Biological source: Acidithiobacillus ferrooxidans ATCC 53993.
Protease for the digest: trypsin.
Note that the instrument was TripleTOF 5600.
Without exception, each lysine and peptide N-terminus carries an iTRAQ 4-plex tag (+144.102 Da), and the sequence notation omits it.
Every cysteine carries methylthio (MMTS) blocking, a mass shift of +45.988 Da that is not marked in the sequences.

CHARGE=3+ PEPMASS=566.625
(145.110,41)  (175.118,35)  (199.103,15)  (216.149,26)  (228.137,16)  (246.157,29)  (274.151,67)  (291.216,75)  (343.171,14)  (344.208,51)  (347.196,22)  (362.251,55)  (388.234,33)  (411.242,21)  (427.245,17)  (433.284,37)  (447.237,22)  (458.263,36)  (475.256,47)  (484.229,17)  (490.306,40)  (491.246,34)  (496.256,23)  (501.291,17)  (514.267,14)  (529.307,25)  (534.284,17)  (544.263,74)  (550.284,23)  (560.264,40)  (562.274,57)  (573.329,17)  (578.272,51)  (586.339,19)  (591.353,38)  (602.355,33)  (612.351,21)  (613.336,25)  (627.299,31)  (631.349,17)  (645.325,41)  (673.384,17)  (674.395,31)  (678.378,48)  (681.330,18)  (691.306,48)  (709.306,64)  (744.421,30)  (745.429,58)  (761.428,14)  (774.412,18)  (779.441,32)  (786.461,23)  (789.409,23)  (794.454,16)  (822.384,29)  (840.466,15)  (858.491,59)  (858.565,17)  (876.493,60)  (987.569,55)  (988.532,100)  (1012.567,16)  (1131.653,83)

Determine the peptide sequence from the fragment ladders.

With m/z 566.625 and charge 3+, the precursor has a neutral mass of 1696.853 Da.

The y ladder begins at 19.018 (water plus a proton) and is read from the C-terminus:
y1 291.216: +272.198 = K(+144.10)
y2 362.251: +71.035 = A
y3 433.284: +71.033 = A
y4 490.306: +57.022 = G
y5 591.353: +101.047 = T
y6 678.378: +87.025 = S
y7 779.441: +101.063 = T
y8 876.493: +97.052 = P
Spacing between the final y ion and MH+: 821.37 = an open gap

b series (read from the N-terminus; start 1.007, a proton):
b1 216.149: +215.142 = A with the terminal +144.10
b? 344.208: +128.059 = possibly Q, or A + G
b? 491.246: +147.038 = M(+15.99)
b? 578.272: +87.026 = S
b? 709.306: +131.034 = M
b? 822.384: +113.078 = L/I

These steps get as far as A<gap 128.059>M(+15.99)SMLPTSTGAAK, leaving the gaps open. I and L are not distinguished.

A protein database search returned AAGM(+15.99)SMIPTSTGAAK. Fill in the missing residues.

128.059 = AG (calculated 128.059)
Its calculated mass is 1696.873 Da, and the precursor gives 1696.853.

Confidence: 0.95
Fragment assignments:
- 145.11: cleaved tag
- 216.15: b(1)
- 291.22: y(1)
- 344.21: b(3)
- 362.25: y(2)
- 427.25: b(4)-CH4SO
- 433.28: y(3)
- 490.31: y(4)
- 491.25: b(4)
- 560.26: b(5)-H2O
- 578.27: b(5)
- 591.35: y(5)
- 678.38: y(6)
- 691.31: b(6)-H2O
- 709.31: b(6)
- 761.43: y(7)-H2O
- 779.44: y(7)
- 822.38: b(7)
- 858.49: y(8)-H2O
- 876.49: y(8)